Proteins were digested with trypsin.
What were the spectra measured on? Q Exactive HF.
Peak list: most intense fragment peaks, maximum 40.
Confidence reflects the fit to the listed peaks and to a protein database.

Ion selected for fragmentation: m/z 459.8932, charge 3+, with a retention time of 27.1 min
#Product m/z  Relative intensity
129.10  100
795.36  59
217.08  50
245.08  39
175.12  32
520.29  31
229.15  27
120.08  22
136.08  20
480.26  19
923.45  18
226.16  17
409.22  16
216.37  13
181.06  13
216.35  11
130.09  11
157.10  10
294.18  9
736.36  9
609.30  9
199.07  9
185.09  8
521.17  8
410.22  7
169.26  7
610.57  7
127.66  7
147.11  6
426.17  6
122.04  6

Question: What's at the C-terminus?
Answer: The residue is arginine (R).

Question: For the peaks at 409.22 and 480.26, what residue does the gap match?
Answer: Peak-to-peak difference 71.04; matches alanine (A), residue mass 71.04.

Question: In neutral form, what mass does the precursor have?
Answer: It comes to 1376.658 Da, via (m/z − 1.00728) × 3.

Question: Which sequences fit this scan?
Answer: DELPKGEEAAYR
P(correct): 0.99
Alternative assignments: none in contention

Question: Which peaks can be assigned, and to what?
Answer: 136.08 [immonium Y], 175.12 [y1], 217.08 [a2], 226.16 [int PK], 245.08 [b2], 409.22 [y3], 480.26 [y4], 609.30 [y5], 795.36 [y7], 923.45 [y8]